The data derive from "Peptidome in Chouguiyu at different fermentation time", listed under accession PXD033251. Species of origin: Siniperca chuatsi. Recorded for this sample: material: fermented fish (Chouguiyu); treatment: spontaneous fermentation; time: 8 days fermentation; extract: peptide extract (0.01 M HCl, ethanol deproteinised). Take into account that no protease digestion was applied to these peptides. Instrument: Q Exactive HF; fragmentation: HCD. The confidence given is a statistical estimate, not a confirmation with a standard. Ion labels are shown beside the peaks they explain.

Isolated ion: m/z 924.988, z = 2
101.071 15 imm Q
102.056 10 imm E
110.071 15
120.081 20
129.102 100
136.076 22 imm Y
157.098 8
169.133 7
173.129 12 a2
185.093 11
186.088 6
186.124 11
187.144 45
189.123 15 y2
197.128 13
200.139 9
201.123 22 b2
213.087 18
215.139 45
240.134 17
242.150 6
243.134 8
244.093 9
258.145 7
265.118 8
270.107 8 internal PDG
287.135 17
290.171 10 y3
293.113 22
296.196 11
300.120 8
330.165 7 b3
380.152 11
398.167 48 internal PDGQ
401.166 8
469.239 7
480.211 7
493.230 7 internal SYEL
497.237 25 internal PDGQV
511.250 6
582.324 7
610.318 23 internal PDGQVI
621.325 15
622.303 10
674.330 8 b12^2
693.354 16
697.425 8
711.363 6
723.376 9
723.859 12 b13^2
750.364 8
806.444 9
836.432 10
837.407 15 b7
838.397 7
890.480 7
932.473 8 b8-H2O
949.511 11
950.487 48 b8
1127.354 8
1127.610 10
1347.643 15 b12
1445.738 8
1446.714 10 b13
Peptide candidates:
#1 SLEKSYELPDGQVITIG (prob. 99%)
Modifications: none
Matched intensity: 36%
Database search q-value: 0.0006
Measured neutral mass: 1847.961 Da
Order not fixed by the main ion series: S1-L2, K4-E7, P9-Q12, I16-G17